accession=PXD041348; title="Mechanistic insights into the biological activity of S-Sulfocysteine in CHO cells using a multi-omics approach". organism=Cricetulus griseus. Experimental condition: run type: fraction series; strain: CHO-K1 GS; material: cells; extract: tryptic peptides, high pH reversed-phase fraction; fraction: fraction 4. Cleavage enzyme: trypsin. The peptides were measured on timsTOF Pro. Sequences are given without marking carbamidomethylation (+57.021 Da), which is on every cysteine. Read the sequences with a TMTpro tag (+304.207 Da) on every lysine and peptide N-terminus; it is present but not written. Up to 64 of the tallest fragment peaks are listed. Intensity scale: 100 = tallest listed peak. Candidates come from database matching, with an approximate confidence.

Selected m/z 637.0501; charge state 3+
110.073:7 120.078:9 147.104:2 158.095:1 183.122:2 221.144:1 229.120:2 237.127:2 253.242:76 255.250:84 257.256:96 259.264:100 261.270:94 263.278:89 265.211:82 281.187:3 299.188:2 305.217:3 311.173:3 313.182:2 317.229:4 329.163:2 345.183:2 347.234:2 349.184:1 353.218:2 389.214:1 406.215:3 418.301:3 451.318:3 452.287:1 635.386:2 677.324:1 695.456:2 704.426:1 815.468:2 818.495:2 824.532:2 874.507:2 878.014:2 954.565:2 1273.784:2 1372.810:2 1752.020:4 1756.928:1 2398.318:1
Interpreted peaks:
- 120.078: immonium F
- 451.318: y1
- 305.217: tag ion
- 418.301: b1
Top candidate: LKEMFNSK, 0.90
Formula: C68[13C]21H148N14[15N]6O22S; Monoisotopic mass: 1908.1324 Da; Share of listed intensity explained: 2%; Backbone bonds with an ion: 2 of 7; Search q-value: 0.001; Precursor neutral mass: 1908.128 Da; Stretches of unproven order: K2-S7